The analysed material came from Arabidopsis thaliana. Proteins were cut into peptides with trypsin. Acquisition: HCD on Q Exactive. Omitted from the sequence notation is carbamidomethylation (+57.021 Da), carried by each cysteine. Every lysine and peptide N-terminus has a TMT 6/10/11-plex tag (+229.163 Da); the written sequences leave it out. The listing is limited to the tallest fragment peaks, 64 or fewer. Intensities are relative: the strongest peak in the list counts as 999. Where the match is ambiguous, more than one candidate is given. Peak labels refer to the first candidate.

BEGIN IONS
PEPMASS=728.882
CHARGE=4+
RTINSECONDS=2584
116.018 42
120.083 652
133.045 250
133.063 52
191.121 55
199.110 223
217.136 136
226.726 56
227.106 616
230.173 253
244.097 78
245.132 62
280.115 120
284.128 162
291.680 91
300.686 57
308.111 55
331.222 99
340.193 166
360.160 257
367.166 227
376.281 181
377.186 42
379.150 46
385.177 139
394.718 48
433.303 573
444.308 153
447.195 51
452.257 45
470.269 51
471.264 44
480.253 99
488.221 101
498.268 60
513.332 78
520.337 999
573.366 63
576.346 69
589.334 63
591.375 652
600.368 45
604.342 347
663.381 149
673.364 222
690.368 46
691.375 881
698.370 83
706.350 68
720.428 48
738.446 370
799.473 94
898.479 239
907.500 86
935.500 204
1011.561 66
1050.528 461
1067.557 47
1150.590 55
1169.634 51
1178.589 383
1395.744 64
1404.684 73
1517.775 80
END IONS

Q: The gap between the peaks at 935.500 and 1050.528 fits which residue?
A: Peak-to-peak difference 115.028; matches aspartate (D), residue mass 115.027.

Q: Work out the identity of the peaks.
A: 376.28 y1 | 433.30 y2 | 520.34 y3 | 591.38 y4 | 738.45 y5 | 898.48 y6 | 1011.56 y7 | 1169.63 y9 | 1395.74 y11 | 698.37 y11(2+) | 331.22 b1 | 444.31 b2 | 604.34 b3 | 691.38 b4 | 935.50 b6 | 1050.53 b7 | 1178.59 b8 | 1404.68 b10 | 1517.78 b11 | 573.37 y4-18 | 720.43 y5-18 | 673.36 b4-18 | 576.35 a3 | 663.38 a4 | 907.50 a6 | 1150.59 a8 | 199.11 internal PE-28 | 217.14 internal PF-28 | 227.11 internal PE | 244.10 internal DQ | 245.13 internal PF | 280.12 internal CF-28 | 284.13 internal PEG | 308.11 internal CF | 340.19 internal PEL | 360.16 internal PFD | 379.15 internal CFA | 385.18 internal PEGT | 447.20 internal SPFD | 488.22 internal PFDQ | 498.27 internal PEGTL | 120.08 imm. F | 133.05 imm. C(cam) | 230.17 whole tag

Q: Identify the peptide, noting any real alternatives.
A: TLCSPFDQPELPEGTLCFASGK, 99%

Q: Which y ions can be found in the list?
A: y1, y2, y3, y4, y5, y6, y7, y9 and y11.

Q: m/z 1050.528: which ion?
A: Assignment for m/z 1050.528: b7, i.e. the first 7 residues (TLCSPFD), charge 1+.